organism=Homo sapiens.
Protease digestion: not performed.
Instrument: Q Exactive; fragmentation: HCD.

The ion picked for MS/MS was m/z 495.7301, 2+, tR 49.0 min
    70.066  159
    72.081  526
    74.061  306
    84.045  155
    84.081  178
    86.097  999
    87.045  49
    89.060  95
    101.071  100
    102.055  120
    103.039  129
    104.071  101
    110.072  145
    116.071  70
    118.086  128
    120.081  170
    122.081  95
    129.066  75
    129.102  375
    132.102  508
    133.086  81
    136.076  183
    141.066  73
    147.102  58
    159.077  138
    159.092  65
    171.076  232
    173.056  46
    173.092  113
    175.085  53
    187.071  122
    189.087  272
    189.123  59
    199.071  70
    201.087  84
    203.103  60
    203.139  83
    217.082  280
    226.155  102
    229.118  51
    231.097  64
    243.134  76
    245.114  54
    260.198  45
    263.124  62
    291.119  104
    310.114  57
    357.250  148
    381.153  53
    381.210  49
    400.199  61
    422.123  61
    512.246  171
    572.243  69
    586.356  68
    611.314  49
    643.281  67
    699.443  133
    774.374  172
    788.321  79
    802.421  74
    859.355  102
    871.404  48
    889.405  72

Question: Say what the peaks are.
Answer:
y1 +L: 132.102
y2 +A: 203.139
y5 +HGD: 512.246
y6 +V: 611.314
y7 +Y: 774.374
y8 +D: 889.405
b2 +TD: 217.082
b7: 788.321
b8 +A: 859.355
b2-H2O: 199.071
a1: 74.061
a2: 189.087
int. DA-CO: 159.077
int. GD: 173.056
int. DA: 187.071
int. HGD: 310.114
int. HGDA: 381.153
int. YVH: 400.199
V immonium: 72.081
L/I immonium: 86.097
H immonium: 110.072
Y immonium: 136.076

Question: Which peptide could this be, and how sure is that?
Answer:
1) TDYVHGDAL - 99%

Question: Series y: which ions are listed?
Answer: y1, y2, y5, y6, y7 and y8.

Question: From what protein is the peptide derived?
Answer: Succinate dehydrogenase [ubiquinone] cytochrome b small subunit, mitochondrial (SDHD, O14521), residues 112 to 120.

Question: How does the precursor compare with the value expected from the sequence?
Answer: Using the theoretical m/z of 495.7300, one obtains an error of +0.2 ppm.